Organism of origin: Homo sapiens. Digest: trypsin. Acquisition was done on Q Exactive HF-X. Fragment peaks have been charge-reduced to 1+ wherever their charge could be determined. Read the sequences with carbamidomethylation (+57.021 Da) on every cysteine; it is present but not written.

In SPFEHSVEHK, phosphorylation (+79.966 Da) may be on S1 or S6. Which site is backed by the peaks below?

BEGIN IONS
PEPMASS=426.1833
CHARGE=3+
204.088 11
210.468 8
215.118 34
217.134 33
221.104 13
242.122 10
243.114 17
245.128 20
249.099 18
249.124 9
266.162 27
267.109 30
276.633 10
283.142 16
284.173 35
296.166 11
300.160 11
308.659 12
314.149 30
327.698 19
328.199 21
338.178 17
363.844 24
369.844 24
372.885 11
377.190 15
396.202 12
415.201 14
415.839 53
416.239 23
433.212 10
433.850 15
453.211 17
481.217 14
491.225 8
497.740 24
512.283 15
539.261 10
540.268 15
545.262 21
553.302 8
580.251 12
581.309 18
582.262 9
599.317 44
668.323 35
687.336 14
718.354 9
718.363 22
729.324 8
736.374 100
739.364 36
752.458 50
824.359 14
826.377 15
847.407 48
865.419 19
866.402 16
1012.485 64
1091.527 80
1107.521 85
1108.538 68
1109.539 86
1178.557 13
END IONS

Result: site S1, S[+79.9663]PFEHSVEHK. The evidence from y6 at 736.374, y8 at 1012.485 and y9 at 1109.539 fits S1 and not S6.

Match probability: 99%
Ions assigned: [(266.16, "y2-H2O"), (284.17, "y2"), (300.16, "y5²⁺"), (314.15, "b3-H3PO4"), (433.21, "y7²⁺"), (453.21, "internal-EHSV"), (497.74, "y8-H2O²⁺"), (512.28, "y4"), (580.25, "b5-H3PO4"), (581.31, "y5-H2O"), (599.32, "y5"), (718.36, "y6-H2O"), (736.37, "y6"), (847.41, "y7-H2O"), (865.42, "y7"), (1012.49, "y8"), (1091.53, "y9-H2O"), (1109.54, "y9")]